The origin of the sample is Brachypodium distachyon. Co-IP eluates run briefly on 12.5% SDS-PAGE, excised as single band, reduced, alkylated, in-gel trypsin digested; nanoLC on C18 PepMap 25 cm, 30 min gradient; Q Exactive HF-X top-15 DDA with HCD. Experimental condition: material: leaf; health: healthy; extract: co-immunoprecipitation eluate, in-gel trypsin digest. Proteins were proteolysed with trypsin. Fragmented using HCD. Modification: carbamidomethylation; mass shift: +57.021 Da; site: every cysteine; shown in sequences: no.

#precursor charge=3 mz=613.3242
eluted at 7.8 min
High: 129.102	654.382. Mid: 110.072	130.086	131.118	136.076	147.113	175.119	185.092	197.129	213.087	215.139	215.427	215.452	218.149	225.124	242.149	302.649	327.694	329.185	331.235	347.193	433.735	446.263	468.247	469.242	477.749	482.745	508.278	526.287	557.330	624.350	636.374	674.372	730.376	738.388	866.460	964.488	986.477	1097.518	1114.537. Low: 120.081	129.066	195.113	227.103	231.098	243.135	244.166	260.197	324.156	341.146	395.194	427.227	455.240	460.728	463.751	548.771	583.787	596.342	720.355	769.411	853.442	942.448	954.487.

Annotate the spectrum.
147.113: y1+; 260.197: y2+; 331.235: y3+; 557.330: y5+; 654.382: y6+; 327.694: y6++; 769.411: y7+; 866.460: y8+; 433.735: y8++; 243.135: b2+; 129.102: y1-H2O+; 130.086: y1-NH3+; 636.374: y6-H2O+; 225.124: b2-H2O+; 468.247: b4-H2O+; 596.342: b5-H2O+; 853.442: b7-H2O+; 427.227: b7-H2O++; 954.487: b8-H2O+; 477.749: b8-H2O++; 583.787: b10-H2O++; 215.139: a2+; 185.092: int PD-CO; 195.113: int PP; 213.087: int PD; 227.103: int PE; 231.098: int ET; 324.156: int PPE; 395.194: int PPEA; 508.278: int PPEAL

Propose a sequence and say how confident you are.
ELKDKQETPDPPEALK (very high, 99%)

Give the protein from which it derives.
Peptidase M16C associated domain-containing protein (LOC100836872, I1IEX5), residues 608 to 623.

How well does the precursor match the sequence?
The calculated m/z is 613.3229, so the error is +2.1 ppm.